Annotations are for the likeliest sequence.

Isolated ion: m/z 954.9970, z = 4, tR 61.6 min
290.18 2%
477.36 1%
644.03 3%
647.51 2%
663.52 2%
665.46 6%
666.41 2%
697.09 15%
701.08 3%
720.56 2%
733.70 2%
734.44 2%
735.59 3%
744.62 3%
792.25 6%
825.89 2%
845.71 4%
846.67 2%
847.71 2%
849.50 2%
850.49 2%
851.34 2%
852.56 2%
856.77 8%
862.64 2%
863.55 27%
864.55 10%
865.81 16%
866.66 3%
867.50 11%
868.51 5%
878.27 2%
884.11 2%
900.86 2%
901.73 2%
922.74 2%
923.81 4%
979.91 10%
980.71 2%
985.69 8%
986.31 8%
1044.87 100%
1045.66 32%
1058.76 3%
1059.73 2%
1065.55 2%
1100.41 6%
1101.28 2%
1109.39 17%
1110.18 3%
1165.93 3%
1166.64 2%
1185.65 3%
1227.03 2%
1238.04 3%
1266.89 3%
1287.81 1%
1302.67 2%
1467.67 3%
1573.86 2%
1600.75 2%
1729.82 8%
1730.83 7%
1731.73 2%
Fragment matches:
y19++ 1044.87
y19+++ 697.09
y20++ 1109.39
y21++ 1165.93
y23++ 1238.04
y25+++ 878.27
y28+++ 985.69
b2 477.36
b4 665.46
b6 863.55
b9 1185.65
b15 1729.82
b15++ 865.81
y7-NH3 867.50
y28-H2O+++ or y28-NH3+++ 979.91
b4 iso1 666.41
b6 iso1 864.55
y7-NH3 iso1 868.51
b15 iso1 1730.83
Peptide matches: {"[iTRAQ8plex]-TASTPTPPQTGGSLEPQPNGESPQVAVIIRPDDR": "probable"}
Modified residues: an iTRAQ 8-plex tag on the N-terminus | Molecular formula: C156[13C]7H266N47[15N]O57 | Theoretical neutral mass: 3815.9597 Da | Intensity explained: 63% | Bond coverage: 8 of 33 | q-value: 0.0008 | Precursor neutral mass: 3815.959 Da | Residues the ladder does not order: T1-A2, S3-T4, P5-T6, P7-Q9, T10-G11, G12-S13, P16-R34

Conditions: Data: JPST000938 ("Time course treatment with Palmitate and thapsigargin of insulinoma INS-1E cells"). Taxon: Rattus rattus. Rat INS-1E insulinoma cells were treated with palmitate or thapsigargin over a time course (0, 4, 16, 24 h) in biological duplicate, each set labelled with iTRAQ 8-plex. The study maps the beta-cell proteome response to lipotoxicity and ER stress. Sample conditions: material: INS-1E insulinoma cells; strain: INS-1E. Protease used: trypsin. Fragmentation by CID; spectra measured on LTQ Orbitrap Velos. The fragment scans are low resolution (about ±0.5 m/z).